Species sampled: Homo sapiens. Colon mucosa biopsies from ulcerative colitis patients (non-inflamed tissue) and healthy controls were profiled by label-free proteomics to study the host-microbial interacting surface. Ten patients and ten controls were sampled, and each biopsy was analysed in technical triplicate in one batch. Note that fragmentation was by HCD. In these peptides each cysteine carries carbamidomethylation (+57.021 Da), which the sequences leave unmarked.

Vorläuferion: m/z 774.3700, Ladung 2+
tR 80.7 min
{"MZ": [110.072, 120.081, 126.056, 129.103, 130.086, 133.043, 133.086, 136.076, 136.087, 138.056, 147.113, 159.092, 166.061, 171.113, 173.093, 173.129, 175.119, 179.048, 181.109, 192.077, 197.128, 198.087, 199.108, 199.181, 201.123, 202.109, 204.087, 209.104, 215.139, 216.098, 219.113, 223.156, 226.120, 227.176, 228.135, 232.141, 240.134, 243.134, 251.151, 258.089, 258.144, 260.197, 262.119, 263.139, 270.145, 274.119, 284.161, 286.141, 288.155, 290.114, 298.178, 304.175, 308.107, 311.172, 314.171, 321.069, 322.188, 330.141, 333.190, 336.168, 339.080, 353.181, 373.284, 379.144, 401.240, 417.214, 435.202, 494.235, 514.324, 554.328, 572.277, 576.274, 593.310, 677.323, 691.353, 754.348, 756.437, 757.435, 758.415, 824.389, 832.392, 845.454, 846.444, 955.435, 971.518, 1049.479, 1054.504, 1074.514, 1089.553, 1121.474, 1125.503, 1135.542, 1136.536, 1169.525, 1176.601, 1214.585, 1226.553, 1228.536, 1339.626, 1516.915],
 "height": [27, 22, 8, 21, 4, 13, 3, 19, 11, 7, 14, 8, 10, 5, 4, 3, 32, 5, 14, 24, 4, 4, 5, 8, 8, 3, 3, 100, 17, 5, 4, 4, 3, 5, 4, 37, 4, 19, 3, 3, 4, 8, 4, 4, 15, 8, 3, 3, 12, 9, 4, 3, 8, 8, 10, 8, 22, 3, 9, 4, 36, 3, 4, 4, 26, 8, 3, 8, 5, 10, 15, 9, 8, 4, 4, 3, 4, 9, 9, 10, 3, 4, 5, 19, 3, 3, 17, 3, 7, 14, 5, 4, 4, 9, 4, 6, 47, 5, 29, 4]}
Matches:
- AHIGDVMFTGTADGR - very strong, 99%
Formula: C65H102N20O22S
Calculated mass: 1546.7198 Da
Cleavages seen: 10 of 14
Organism: Homo sapiens
Measured neutral mass: 1546.725 Da
Order not shown by the fragments: A1-H2, G10-D13
Ion assignments:
H immonium: 110.072
F immonium: 120.081
int(IG): 171.113
int(TA): 173.093
y1+: 175.119
a2+: 181.109
b2+: 209.104
int(HI-CO): 223.156
y2+: 232.141
int(HI): 251.151
int(IGD): 286.141
b3-H2O+: 304.175
b3+: 322.188
y3-NH3+: 330.141
b5+: 494.235
y6+: 576.274
b6+: 593.310
y7+: 677.323
y8+: 824.389
y9+: 955.435
y10+: 1054.504
y11+: 1169.525
y12+: 1226.553
y13+: 1339.626